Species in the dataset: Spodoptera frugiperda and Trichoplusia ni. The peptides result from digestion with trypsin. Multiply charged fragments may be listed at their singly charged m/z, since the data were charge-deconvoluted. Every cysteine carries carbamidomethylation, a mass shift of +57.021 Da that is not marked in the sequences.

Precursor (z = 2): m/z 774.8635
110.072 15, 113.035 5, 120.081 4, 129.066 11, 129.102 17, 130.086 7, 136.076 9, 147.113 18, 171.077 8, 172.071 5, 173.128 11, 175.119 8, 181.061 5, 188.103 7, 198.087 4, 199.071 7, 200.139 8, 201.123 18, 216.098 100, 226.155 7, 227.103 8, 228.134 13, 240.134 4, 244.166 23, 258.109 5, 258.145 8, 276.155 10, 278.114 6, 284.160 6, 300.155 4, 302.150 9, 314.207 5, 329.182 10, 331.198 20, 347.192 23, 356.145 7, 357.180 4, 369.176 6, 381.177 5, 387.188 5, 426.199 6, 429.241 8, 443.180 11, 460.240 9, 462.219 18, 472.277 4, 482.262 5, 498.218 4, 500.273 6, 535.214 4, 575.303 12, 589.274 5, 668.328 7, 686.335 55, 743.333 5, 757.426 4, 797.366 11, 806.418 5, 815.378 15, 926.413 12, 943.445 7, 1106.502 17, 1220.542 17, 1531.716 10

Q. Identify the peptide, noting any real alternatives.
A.
1) TNINYQEPEESPK 99%

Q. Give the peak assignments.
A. [(129.102, "y1-H2O"), (130.086, "y1-NH3"), (136.076, "imm Y"), (147.113, "y1"), (188.103, "a2"), (198.087, "b2-H2O"), (199.071, "b2-NH3"), (200.139, "int(NI-CO)"), (216.098, "b2"), (226.155, "y2-H2O"), (227.103, "int(EP)"), (228.134, "int(NI)"), (244.166, "y2"), (258.109, "int(QE)"), (278.114, "int(NY)"), (329.182, "b3"), (331.198, "y3"), (356.145, "int(EPE)"), (426.199, "b4-NH3"), (443.180, "int(PEES)"), (460.240, "y4"), (535.214, "int(NYQE)"), (668.328, "y6-H2O"), (686.335, "y6"), (797.366, "y7-H2O"), (815.378, "y7"), (926.413, "y8-NH3"), (943.445, "y8"), (1106.502, "y9"), (1220.542, "y10")]

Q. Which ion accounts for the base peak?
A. The annotation at m/z 216.098 is b2, which stands for the first 2 residues (TN), charge 1+.

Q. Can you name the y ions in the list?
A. y1, y2, y3, y4, y6, y7, y8, y9 and y10.